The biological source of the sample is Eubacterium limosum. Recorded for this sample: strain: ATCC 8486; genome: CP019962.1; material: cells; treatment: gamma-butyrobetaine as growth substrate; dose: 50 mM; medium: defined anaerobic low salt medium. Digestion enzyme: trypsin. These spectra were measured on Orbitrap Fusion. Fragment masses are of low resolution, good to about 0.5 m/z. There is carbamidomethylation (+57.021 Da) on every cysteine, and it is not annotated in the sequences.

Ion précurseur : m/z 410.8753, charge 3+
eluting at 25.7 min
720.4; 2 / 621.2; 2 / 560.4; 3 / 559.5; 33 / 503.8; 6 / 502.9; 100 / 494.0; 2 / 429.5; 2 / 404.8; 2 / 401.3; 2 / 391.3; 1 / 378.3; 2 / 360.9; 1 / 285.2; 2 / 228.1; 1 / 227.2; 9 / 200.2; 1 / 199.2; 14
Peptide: ILFHVDDTDR
P(correct): 99%
Modifications: none
Chemical formula: C54H83N15O18
Calculated monoisotopic mass: 1229.6041 Da
Intensity explained: 85%
Bond coverage: 3 of 9
Precursor neutral mass: 1229.604 Da
Residues the ladder does not order: F3-H4, V5-R10
Fragment annotation: a2+ (199.2), b2+ (227.2), y8++ (502.9), y9++ (559.5), y6+ (720.4)